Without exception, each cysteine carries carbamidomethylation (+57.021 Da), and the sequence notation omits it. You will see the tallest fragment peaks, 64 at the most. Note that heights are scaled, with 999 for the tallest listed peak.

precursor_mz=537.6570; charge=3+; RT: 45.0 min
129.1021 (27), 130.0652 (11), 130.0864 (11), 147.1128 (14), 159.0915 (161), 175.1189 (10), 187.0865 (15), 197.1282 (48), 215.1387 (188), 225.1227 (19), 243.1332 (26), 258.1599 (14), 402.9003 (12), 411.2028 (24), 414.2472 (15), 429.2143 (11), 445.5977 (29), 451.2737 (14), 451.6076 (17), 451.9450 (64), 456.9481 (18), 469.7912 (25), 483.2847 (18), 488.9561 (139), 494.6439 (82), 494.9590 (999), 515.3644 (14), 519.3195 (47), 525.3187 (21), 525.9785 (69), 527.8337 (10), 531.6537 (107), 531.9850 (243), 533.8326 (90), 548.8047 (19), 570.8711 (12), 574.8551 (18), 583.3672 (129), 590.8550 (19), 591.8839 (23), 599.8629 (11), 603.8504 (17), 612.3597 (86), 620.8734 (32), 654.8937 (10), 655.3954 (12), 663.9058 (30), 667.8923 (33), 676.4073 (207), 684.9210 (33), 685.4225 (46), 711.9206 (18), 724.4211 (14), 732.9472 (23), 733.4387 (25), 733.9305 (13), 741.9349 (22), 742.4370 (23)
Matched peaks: 147.1128 y1, 515.3644 y4, 591.8839 y9++, 684.9210 y10++, 456.9481 y10+++, 494.6439 y11+++, 243.1332 b2, 429.2143 b3, 548.8047 b8++, 129.1021 y1-H2O, 130.0864 y1-NH3, 533.8326 y8-NH3++, 583.3672 y9-NH3++, 676.4073 y10-NH3++, 732.9472 y11-NH3++, 225.1227 b2-H2O, 411.2028 b3-H2O, 724.4211 b11-NH3++, 215.1387 a2, 531.6537 p-H2O+++, 531.9850 p-NH3+++, 159.0915 immonium W, 685.4225 y10++ iso1
Suggested sequence: ELWVQRQRVLRK
Match confidence: highly likely
Modified residues: none; Elemental formula: C72H123N25O17; Calculated monoisotopic mass: 1609.9529 Da; Share of listed intensity explained: 44%; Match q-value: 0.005; Protein match: Ribosomal protein L19 (LOC113496638, A0A7E5VTX2); Taxon: Trichoplusia ni; Neutral mass: 1609.949 Da; Order not shown by the fragments: V4-R8, V9-R11

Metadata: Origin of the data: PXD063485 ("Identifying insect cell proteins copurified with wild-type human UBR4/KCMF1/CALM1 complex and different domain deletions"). In terms of species, the sample is from Trichoplusia ni. Sample details: strain: High Five cells; material: purified recombinant human UBR4/KCMF1/CALM1 complex with copurified insect proteins; extract: HisTrap affinity and size-exclusion purification. The protease here was trypsin. Fragmentation by HCD; spectra measured on Orbitrap Exploris 480.